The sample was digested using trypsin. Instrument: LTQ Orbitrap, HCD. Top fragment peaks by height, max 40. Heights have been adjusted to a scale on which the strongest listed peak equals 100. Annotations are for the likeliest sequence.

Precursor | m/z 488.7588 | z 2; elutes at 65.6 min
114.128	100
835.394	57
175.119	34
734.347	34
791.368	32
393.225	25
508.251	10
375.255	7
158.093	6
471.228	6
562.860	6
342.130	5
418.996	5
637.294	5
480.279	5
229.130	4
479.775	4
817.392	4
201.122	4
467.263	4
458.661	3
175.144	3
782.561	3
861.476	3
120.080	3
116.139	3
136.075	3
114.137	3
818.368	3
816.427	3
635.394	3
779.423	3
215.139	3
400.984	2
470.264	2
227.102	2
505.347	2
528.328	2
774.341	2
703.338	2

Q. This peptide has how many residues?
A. Peptide length = 8 residues.

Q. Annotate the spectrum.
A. 175.119 = y1 +R, 393.225 = y3 +FA, 508.251 = y4 +D, 637.294 = y5 +E, 734.347 = y6 +P, 835.394 = y7 +T, 158.093 = y1-17, 229.130 = y2-17, 817.392 = y7-18, 818.368 = y7-17, 114.128 = a1, 227.102 = internal PE, 342.130 = internal PED, 120.080 = imm(F)

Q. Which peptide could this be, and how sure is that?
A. (+28.03)-LTPEDFAR
Confidence: 90%